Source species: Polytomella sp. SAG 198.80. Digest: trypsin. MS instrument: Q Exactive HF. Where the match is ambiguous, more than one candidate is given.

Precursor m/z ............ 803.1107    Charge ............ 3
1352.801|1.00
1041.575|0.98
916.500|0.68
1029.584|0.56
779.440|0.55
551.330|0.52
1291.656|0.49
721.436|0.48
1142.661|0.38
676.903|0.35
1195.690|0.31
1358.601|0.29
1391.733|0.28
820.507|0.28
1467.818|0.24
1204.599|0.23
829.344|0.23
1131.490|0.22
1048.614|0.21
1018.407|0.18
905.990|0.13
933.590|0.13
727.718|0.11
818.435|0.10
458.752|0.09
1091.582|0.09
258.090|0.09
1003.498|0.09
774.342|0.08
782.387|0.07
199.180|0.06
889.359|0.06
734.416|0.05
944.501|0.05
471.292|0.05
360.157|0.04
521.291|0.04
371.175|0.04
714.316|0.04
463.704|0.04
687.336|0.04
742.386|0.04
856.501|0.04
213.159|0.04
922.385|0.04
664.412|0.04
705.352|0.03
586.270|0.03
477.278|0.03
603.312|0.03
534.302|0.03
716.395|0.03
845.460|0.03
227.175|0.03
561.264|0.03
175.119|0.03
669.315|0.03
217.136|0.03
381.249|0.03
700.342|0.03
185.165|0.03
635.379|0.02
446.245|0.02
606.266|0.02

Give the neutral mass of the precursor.
Multiplying (m/z − 1.00728) by 3 gives a neutral mass of 2406.310 Da.

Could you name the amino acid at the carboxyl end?
Arginine, R.

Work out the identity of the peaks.
175.119 = y1, 635.379 = y5, 779.440 = y7, 916.500 = y8, 458.752 = y8++, 1029.584 = y9, 1142.661 = y10, 1352.801 = y12, 676.903 = y12++, 1467.818 = y13, 734.416 = y13++, 905.990 = y16++, 727.718 = y19+++, 227.175 = b2, 199.180 = a2, 371.175 = internal LPC[Carbamidomethyl]

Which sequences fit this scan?
ILPC[Carbamidomethyl]LSQQDPILLHGSLYALR
Confidence: very strong, 99%
Next best: none found